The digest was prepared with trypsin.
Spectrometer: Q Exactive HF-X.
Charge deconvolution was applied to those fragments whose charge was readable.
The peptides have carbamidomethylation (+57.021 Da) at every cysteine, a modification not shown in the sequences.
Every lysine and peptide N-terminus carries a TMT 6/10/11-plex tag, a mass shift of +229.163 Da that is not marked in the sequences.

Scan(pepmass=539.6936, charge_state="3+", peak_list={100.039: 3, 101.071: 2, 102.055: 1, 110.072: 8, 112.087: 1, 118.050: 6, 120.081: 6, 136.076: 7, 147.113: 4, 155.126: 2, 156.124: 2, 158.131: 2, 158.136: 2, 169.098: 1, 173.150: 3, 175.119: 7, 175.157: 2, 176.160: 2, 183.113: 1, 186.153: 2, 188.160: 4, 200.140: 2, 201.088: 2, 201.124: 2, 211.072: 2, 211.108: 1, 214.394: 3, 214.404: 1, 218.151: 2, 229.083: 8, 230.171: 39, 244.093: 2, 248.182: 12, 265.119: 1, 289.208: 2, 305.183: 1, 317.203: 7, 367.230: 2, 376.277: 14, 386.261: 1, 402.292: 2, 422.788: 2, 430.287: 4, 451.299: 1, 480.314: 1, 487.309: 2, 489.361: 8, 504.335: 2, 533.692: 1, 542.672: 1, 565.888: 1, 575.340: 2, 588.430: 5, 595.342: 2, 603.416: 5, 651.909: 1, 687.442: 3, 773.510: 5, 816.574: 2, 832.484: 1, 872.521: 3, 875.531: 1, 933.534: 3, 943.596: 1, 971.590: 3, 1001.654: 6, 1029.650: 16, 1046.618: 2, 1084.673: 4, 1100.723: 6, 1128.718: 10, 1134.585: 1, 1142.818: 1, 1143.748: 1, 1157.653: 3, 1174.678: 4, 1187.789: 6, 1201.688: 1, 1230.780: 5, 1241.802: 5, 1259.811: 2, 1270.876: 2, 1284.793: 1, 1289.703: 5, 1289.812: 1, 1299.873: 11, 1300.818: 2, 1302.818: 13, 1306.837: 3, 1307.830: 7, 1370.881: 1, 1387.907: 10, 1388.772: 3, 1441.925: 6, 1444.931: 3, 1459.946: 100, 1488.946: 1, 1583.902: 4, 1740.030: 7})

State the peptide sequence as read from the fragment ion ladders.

Precursor neutral mass is 1616.059 Da (m/z 539.6936, charge state 3+).

y ladder as read from the C-terminus, with water plus a proton (19.018) as the base:
y1 376.277: +357.259 = K(+229.16)
y2 489.361: +113.084 = L/I
y3 588.430: +99.069 = V
y5 773.510: +185.080 = a gap (could be A + N, or G + Q, in either order)
y7 1187.789: +414.279 = a gap (could be G + K(+229.16), in either order)
Step from the last y ion to MH+: 429.28 = a gap (could be L/I + S, or T + V, after taking off the terminal +229.16, in either order)

b series read N-terminus first; origin at a proton (1.007):
b1 317.203: +316.196 = S with the terminal +229.16
b2 430.287: +113.084 = L/I
b3 487.309: +57.022 = G
b 1029.650: +542.341 = a gap, left open
b 1128.718: +99.068 = V
b 1241.802: +113.084 = L/I
From the end of the b ladder to the whole peptide (MH+, less water): 357.25 = K(+229.16)

From b 487.309, y 773.510 and the neutral mass: 357.25 = K(+229.16)

That gives SLGK<gap 185.080>VLK; these steps do not settle the rest. L stands for leucine or isoleucine, which have the same mass.

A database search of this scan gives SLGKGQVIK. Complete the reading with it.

GQ weighs 185.080, for the gap of 185.080.
Total: 1616.059 Da calculated, 1616.059 Da from the precursor.

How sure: 99%
Peak labels:
230.171 cleaved tag
1029.650 b6
376.277 y1
1128.718 b7
489.361 y2
317.203 b1
1187.789 y7
1100.723 a7
1001.654 a6
773.510 y5
1241.802 b8
588.430 y3
430.287 b2
289.208 a1
487.309 b3
422.788 b4(2+)
402.292 a2
101.071 Q immonium
533.692 p-18(3+)
451.299 b5(2+)
565.888 y6(2+)